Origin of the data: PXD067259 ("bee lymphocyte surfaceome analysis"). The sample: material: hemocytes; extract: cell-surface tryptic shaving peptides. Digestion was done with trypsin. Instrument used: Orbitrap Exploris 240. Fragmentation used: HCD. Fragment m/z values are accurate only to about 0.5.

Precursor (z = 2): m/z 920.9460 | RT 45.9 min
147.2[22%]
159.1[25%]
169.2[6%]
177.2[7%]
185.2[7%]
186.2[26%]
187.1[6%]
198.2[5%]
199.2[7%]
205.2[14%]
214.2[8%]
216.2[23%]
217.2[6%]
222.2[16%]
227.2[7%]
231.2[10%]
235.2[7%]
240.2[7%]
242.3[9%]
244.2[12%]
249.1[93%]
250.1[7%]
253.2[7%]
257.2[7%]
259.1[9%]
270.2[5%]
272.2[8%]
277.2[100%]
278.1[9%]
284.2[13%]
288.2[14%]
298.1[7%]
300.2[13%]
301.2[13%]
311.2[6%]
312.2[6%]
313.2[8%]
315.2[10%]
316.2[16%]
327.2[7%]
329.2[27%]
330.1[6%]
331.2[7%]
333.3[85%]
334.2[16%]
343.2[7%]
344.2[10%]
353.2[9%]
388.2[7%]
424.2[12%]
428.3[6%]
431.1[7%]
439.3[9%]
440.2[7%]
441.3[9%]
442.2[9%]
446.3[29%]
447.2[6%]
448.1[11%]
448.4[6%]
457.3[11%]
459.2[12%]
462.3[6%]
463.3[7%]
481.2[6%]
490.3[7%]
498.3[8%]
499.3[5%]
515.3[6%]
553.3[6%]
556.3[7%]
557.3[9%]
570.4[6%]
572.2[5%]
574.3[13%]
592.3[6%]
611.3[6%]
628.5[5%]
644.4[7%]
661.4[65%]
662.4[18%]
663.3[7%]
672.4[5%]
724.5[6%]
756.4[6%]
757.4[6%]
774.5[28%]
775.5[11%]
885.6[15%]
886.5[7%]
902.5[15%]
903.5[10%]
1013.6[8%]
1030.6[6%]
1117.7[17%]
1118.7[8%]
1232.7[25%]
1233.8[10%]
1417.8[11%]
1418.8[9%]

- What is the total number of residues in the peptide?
  Peptide length = 15 residues.

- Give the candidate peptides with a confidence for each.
  * FEFGQDSQQISQLWK 0.99

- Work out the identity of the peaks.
  - y1, 147.2
- immonium W, 159.1
- a2, 249.1
- b2-H2O, 259.1
- b2, 277.2
- y2-H2O, 315.2
- y2-NH3, 316.2
- y2, 333.3
- b3, 424.2
- y3-H2O, 428.3
- y3, 446.3
- y3 isotope, 447.2
- b4-H2O, 463.3
- b4, 481.2
- y4-H2O, 556.3
- y4-NH3, 557.3
- y4, 574.3
- b5-NH3, 592.3
- y5-NH3, 644.4
- y5, 661.4
- y5 isotope, 662.4
- b6, 724.5
- y6-H2O, 756.4
- y6, 774.5
- y6 isotope, 775.5
- y7-NH3, 885.6
- y7-NH3 isotope, 886.5
- y7, 902.5
- y7 isotope, 903.5
- y8-NH3, 1013.6
- y8, 1030.6
- y9, 1117.7
- y9 isotope, 1118.7
- y10, 1232.7
- y10 isotope, 1233.8
- y12, 1417.8
- y12 isotope, 1418.8

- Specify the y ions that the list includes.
  y1, y2, y3, y4, y5, y6, y7, y8, y9, y10 and y12.

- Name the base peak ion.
  That's b2 at m/z 277.2, in other words the first 2 residues (FE), charge 1+.

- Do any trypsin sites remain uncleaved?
  No missed sites.